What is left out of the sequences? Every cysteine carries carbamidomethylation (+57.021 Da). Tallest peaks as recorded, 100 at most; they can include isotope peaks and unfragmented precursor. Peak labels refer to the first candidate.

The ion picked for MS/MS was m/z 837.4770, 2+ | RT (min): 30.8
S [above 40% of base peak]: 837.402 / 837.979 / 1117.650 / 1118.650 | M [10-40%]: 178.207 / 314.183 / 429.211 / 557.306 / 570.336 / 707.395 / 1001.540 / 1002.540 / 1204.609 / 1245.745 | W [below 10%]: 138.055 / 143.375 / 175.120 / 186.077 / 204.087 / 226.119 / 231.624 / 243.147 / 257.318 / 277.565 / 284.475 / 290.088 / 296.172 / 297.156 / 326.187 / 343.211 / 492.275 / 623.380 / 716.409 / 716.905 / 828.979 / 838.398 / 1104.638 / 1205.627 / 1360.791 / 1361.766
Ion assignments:
175.12,y_1
226.12,b_2-NH3
243.15,b_2
296.17,b_3-H2O
297.16,b_3-NH3
314.18,b_3
429.21,b_4
557.31,b_5
570.34,y_5
623.38,y_11^2
707.40,y_6
716.41,y_13^2
716.91,y_13^2 isotope
1117.65,y_10
1118.65,y_10 isotope
1245.75,y_11
Proposed peptide: NKADKPLSIHPQGIR (secure)
Chemical formula: C73H124N24O21 | Error: +1.3 ppm | Intensity explained: 41% | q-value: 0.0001

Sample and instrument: The origin of the sample is Macaca mulatta. Recorded for this sample: material: depleted plasma; health: cortical injury of primary motor cortex; time: 14 days after injury (before second infusion). The digesting enzyme was trypsin. MS2 spectra: HCD, acquired on Orbitrap Fusion Lumos.